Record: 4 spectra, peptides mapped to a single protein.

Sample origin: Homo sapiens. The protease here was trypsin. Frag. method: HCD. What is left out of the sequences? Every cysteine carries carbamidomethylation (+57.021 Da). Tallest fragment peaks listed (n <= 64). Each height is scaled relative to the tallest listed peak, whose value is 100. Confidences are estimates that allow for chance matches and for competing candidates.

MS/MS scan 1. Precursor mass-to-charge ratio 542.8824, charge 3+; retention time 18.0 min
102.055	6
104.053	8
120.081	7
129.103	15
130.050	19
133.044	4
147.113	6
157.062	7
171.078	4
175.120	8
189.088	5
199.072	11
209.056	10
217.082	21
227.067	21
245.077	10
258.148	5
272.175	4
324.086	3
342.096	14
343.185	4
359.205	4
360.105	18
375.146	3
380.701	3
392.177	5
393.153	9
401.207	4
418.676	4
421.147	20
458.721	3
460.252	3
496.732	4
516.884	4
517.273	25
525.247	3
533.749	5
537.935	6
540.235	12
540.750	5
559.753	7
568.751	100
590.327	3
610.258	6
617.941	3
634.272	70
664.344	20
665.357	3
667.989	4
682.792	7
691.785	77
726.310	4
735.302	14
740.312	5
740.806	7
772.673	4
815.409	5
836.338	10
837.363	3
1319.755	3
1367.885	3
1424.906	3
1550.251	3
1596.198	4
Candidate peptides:
* [+42.0106]-DSDMGSRPESMGCR	99%
Peak labels:
102.055	6	immonium E
104.053	8	immonium M
120.081	7	n/a
129.103	15	n/a
130.050	19	a_1
133.044	4	immonium C(cam)
147.113	6	n/a
157.062	7	n/a
171.078	4	n/a
175.120	8	y_1
189.088	5	n/a
199.072	11	n/a
209.056	10	n/a
217.082	21	a_2
227.067	21	b_2-H2O
245.077	10	b_2
258.148	5	n/a
272.175	4	n/a
324.086	3	n/a
342.096	14	b_3-H2O
343.185	4	n/a
359.205	4	n/a
360.105	18	b_3
375.146	3	y_3-NH3
380.701	3	n/a
392.177	5	y_3
393.153	9	n/a
401.207	4	n/a
418.676	4	y_7++
421.147	20	n/a
458.721	3	n/a
460.252	3	n/a
496.732	4	y_8++
516.884	4	n/a
517.273	25	n/a
525.247	3	n/a
533.749	5	n/a
537.935	6	n/a
540.235	12	y_9++
540.750	5	n/a
559.753	7	y_10-H2O++
568.751	100	y_10++
590.327	3	n/a
610.258	6	n/a
617.941	3	n/a
634.272	70	y_11++
664.344	20	n/a
665.357	3	n/a
667.989	4	n/a
682.792	7	y_12-H2O++
691.785	77	y_12++
726.310	4	n/a
735.302	14	y_13++
740.312	5	n/a
740.806	7	n/a
772.673	4	n/a
815.409	5	n/a
836.338	10	y_7
837.363	3	n/a
1319.755	3	n/a
1367.885	3	n/a
1424.906	3	n/a
1550.251	3	n/a
1596.198	4	n/a

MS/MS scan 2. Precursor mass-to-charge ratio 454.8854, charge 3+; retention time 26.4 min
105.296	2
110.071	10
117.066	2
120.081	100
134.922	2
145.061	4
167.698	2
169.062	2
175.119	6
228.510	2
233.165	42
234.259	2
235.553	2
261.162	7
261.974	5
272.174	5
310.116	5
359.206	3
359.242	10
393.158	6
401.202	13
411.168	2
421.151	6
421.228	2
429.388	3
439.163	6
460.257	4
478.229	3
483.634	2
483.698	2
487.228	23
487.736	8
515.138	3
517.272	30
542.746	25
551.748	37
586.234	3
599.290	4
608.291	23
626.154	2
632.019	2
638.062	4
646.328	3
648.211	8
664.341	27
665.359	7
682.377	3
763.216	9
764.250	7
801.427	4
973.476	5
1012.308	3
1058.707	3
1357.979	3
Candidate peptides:
* FLQ[+0.9840]GDHFGTSPR	99%
Peak labels:
105.296	2	n/a
110.071	10	immonium H
117.066	2	n/a
120.081	100	immonium F
134.922	2	n/a
145.061	4	n/a
167.698	2	n/a
169.062	2	n/a
175.119	6	y_1
228.510	2	n/a
233.165	42	a_2
234.259	2	n/a
235.553	2	n/a
261.162	7	b_2
261.974	5	n/a
272.174	5	y_2
310.116	5	internal GDH
359.206	3	y_3
359.242	10	n/a
393.158	6	n/a
401.202	13	y_7++
411.168	2	n/a
421.151	6	n/a
421.228	2	n/a
429.388	3	n/a
439.163	6	n/a
460.257	4	y_4
478.229	3	y_9-H2O++
483.634	2	n/a
483.698	2	n/a
487.228	23	y_9++
487.736	8	n/a
515.138	3	n/a
517.272	30	y_5
542.746	25	y_10-H2O++
551.748	37	y_10++
586.234	3	n/a
599.290	4	y_11-H2O++
608.291	23	y_11++
626.154	2	n/a
632.019	2	n/a
638.062	4	n/a
646.328	3	y_6-H2O
648.211	8	n/a
664.341	27	y_6
665.359	7	n/a
682.377	3	n/a
763.216	9	n/a
764.250	7	n/a
801.427	4	n/a
973.476	5	n/a
1012.308	3	n/a
1058.707	3	n/a
1357.979	3	n/a

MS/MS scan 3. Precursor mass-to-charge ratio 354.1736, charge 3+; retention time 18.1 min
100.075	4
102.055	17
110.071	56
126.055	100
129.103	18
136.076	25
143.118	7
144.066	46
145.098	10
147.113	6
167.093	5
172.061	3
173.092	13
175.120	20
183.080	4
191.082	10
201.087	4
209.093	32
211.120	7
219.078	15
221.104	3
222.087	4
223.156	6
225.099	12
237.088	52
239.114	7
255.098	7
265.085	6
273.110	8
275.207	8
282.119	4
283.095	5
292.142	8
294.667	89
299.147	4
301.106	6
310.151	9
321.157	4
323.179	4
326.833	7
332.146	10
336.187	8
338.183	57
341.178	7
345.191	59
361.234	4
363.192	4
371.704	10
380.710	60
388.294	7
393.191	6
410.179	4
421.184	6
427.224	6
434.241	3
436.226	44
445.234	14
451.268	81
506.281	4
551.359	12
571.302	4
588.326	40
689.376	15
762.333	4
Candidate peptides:
* [+42.0106]-EEATHIYR	99%
Peak labels:
100.075	4	n/a
102.055	17	immonium E
110.071	56	immonium H
126.055	100	n/a
129.103	18	n/a
136.076	25	immonium Y
143.118	7	n/a
144.066	46	a_1
145.098	10	internal AT-CO
147.113	6	n/a
167.093	5	n/a
172.061	3	b_1
173.092	13	internal AT
175.120	20	y_1
183.080	4	n/a
191.082	10	n/a
201.087	4	internal EA
209.093	32	n/a
211.120	7	internal TH-CO
219.078	15	n/a
221.104	3	internal TH-H2O
222.087	4	n/a
223.156	6	n/a
225.099	12	n/a
237.088	52	n/a
239.114	7	internal TH
255.098	7	n/a
265.085	6	n/a
273.110	8	a_2
275.207	8	n/a
282.119	4	n/a
283.095	5	b_2-H2O
292.142	8	internal ATH-H2O
294.667	89	y_4++
299.147	4	n/a
301.106	6	b_2
310.151	9	internal ATH
321.157	4	y_2-NH3
323.179	4	n/a
326.833	7	n/a
332.146	10	n/a
336.187	8	y_5-H2O++
338.183	57	y_2
341.178	7	n/a
345.191	59	y_5++
361.234	4	n/a
363.192	4	n/a
371.704	10	y_6-H2O++
380.710	60	y_6++
388.294	7	n/a
393.191	6	n/a
410.179	4	n/a
421.184	6	n/a
427.224	6	n/a
434.241	3	y_3-NH3
436.226	44	y_7-H2O++
445.234	14	y_7++
451.268	81	y_3
506.281	4	n/a
551.359	12	n/a
571.302	4	y_4-NH3
588.326	40	y_4
689.376	15	y_5
762.333	4	n/a

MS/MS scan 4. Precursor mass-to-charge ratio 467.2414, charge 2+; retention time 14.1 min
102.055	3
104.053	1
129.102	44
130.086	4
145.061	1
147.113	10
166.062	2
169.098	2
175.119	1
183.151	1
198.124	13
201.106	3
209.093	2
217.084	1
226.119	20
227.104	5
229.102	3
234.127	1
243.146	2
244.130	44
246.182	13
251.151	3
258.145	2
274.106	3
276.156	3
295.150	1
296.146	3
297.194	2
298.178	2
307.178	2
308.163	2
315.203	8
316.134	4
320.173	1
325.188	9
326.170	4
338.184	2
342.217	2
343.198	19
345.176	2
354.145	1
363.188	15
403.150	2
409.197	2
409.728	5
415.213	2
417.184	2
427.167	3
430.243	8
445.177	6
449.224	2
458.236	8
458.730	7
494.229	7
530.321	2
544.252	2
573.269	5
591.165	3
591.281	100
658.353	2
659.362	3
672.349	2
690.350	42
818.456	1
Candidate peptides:
* N[+0.9840]KVPMSEK	99%
Peak labels:
102.055	3	immonium E
104.053	1	immonium M
129.102	44	y_1-H2O
130.086	4	y_1-NH3
145.061	1	n/a
147.113	10	y_1
166.062	2	n/a
169.098	2	n/a
175.119	1	n/a
183.151	1	n/a
198.124	13	n/a
201.106	3	internal PM-CO
209.093	2	n/a
217.084	1	internal SE
226.119	20	b_2-H2O
227.104	5	b_2-NH3
229.102	3	internal PM
234.127	1	n/a
243.146	2	n/a
244.130	44	b_2
246.182	13	n/a
251.151	3	n/a
258.145	2	y_2-H2O
274.106	3	n/a
276.156	3	y_2
295.150	1	n/a
296.146	3	y_5++
297.194	2	n/a
298.178	2	n/a
307.178	2	n/a
308.163	2	n/a
315.203	8	a_3
316.134	4	internal PMS
320.173	1	n/a
325.188	9	b_3-H2O
326.170	4	b_3-NH3
338.184	2	n/a
342.217	2	n/a
343.198	19	b_3
345.176	2	y_3-H2O
354.145	1	n/a
363.188	15	y_3
403.150	2	n/a
409.197	2	n/a
409.728	5	y_7++
415.213	2	n/a
417.184	2	n/a
427.167	3	n/a
430.243	8	n/a
445.177	6	internal PMSE
449.224	2	n/a
458.236	8	prec-H2O++
458.730	7	prec-NH3++
494.229	7	y_4
530.321	2	n/a
544.252	2	n/a
573.269	5	y_5-H2O
591.165	3	n/a
591.281	100	y_5
658.353	2	n/a
659.362	3	n/a
672.349	2	n/a
690.350	42	y_6
818.456	1	n/a

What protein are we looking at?
Thyroglobulin (TG, P01266).